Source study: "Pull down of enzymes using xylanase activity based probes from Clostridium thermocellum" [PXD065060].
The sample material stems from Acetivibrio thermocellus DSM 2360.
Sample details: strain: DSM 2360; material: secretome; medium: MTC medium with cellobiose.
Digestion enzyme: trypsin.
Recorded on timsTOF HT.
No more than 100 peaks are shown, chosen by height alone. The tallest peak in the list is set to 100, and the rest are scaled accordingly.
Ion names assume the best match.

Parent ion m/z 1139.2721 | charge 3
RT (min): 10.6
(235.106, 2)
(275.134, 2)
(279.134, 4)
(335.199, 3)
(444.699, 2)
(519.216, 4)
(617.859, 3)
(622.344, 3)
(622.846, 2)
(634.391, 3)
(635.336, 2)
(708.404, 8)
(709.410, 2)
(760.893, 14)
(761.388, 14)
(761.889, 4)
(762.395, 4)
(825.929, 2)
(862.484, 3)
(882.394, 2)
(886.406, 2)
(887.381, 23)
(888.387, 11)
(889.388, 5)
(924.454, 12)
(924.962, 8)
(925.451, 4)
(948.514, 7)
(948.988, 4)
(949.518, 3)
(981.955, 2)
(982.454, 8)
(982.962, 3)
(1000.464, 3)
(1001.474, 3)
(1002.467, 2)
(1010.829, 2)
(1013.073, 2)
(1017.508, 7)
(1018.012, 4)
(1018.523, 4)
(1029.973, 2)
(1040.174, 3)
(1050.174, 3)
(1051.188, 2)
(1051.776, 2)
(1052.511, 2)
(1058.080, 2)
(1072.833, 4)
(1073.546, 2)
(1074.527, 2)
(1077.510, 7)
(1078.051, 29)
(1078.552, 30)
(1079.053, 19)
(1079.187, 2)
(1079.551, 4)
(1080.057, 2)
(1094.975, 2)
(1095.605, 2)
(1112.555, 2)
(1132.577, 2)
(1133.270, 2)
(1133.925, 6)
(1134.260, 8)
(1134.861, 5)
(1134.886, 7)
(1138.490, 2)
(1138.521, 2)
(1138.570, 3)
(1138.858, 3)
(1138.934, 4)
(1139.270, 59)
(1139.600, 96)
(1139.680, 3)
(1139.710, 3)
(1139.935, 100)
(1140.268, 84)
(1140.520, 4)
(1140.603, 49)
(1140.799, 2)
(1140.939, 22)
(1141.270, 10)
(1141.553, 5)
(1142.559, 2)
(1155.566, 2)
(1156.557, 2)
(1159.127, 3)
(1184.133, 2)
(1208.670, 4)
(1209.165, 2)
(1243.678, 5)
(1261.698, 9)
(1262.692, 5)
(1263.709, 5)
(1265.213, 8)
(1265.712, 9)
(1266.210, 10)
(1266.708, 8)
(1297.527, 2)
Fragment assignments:
ion	m/z
y5	519.216
y9	887.381
y10 +I	1000.464
y15++	760.893
y18++ +PTE	924.454
y21++ +PPL	1078.051
b8	862.484
b12	1261.698
b18++	948.514
b22++	1159.127
b23++ +V	1208.670
b24++ +I	1265.213
y10-H2O	982.454
b12-H2O	1243.678
b12-H2O++	622.344
prec-H2O+++	1133.270
prec+++	1139.270
internal YA	235.106
internal PPVQVI	634.391
internal PPLPTE	635.336
b12-H2O++ iso1	622.846
y15++ iso1	761.388
y15++ iso2	761.889
y15++ iso3	762.395
y9 iso1	888.387
y9 iso2	889.388
y18++ iso1	924.962
y10 iso1	1001.474
y21++ iso1	1078.552
y21++ iso2	1079.053
y21++ iso3	1079.551
prec+++ iso1	1139.600
prec+++ iso2	1139.935
prec+++ iso3	1140.268
b23++ iso1	1209.165
b12 iso1	1262.692
b24++ iso1	1265.712
b24++ iso2	1266.210
b24++ iso3	1266.708
Putative peptide: AKPAFYAIVNSVPPLPTEPPVQVIPGDVN[Deamidated]GDGR (0.80)